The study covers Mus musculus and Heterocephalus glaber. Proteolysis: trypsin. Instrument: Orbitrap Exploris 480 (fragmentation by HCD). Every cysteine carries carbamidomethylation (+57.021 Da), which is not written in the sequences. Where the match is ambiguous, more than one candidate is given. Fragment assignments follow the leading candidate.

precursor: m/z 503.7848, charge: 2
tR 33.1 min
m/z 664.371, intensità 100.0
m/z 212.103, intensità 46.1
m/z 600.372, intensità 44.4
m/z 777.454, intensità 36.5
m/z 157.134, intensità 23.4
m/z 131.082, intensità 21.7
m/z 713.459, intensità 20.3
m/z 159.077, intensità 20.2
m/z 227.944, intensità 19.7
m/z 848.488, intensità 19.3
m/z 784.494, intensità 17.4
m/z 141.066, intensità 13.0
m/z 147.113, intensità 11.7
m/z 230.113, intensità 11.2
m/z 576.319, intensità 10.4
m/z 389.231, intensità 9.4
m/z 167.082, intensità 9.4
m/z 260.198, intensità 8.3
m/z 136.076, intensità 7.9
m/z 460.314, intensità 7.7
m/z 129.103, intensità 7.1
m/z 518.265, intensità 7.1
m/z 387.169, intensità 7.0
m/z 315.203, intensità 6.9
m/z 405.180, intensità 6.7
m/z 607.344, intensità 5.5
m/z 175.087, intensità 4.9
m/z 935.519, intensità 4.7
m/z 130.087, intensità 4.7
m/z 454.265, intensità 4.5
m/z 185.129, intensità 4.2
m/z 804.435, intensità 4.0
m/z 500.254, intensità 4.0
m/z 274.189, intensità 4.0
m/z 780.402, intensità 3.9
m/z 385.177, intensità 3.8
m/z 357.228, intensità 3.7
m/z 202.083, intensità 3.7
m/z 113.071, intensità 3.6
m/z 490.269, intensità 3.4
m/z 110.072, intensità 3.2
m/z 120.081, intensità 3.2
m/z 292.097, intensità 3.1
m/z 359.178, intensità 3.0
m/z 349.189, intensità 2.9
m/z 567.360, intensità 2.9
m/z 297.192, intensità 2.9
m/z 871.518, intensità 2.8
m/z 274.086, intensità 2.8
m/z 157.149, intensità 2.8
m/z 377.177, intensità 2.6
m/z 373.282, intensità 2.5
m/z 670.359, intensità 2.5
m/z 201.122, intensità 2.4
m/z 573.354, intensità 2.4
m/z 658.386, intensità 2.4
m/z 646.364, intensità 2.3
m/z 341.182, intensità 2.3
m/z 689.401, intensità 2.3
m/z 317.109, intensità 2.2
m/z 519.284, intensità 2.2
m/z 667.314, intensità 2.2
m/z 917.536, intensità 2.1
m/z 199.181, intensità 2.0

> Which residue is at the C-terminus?
Residue: lysine (K).

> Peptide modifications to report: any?
Yes. To report: oxidation on M6.

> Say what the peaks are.
y1 147.11; y2 260.20; y3 373.28; y4 460.31; y5 607.34; y6 664.37; y7 777.45; y7(2+) 389.23; y8 848.49; y9 935.52; b2 159.08; b3 230.11; y1-H2O 129.10; y1-NH3 130.09; y6-CH4SO 600.37; y6-H2O 646.36; y7-CH4SO 713.46; y8-CH4SO 784.49; b2-H2O 141.07; b3-H2O 212.10; a2 131.08; internal-AI-CO 157.13; internal-AI 185.13; internal-SL 201.12; internal-GM(ox)S-H2O 274.09; internal-GM(ox)S 292.10; internal-IGM(ox)S 405.18

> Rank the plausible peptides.
#1 ASAIGM(ox)SLIK [high, 99%]

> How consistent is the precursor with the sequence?
Compared with the calculated m/z (503.7837), the error amounts to +2.2 ppm.

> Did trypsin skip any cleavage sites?
Missed cleavages: none.